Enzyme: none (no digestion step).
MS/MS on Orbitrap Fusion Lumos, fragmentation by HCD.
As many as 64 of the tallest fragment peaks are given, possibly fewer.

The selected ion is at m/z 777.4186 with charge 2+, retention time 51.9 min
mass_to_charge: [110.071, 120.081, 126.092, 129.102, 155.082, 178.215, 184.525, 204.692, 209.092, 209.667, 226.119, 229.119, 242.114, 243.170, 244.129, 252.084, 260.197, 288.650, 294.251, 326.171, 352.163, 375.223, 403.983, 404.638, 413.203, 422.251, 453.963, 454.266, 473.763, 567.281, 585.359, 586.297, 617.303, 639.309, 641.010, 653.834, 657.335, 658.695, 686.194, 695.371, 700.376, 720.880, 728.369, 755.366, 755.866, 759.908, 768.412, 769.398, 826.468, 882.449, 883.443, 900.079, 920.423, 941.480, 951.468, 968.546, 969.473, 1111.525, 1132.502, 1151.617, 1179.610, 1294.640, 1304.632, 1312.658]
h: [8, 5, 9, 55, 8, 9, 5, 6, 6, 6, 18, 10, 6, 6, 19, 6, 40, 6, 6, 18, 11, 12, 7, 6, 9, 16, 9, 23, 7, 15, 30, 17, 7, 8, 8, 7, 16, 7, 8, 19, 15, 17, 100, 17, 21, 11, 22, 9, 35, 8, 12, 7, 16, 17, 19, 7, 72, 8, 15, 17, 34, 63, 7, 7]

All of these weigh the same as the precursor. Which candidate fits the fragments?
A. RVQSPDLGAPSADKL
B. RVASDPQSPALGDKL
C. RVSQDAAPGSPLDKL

Option C. For the b and y ions, the match counts are 4 for A, 4 for B and 12 for C.

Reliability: almost certain, 99%
Peak annotations:
b7 728.369
b10 969.473
b13 1294.640
y2 260.197
y8 826.468
b12 1179.610
y5 585.359
internal-PLDK 454.266
prec-H2O++ 768.412
internal-DK 244.129
b10-H2O 951.468
internal-APG 226.119
internal-PLD 326.171
a10 941.480
a12 1151.617
b5 586.297
b6 657.335
a7 700.376
internal-PGSPLD 567.281
y3 375.223
internal-LD 229.119
internal-SPLD 413.203
b9 882.449
internal-PG 155.082
b6-H2O 639.309
y10 968.546
internal-PGS 242.114
y2-NH3 243.170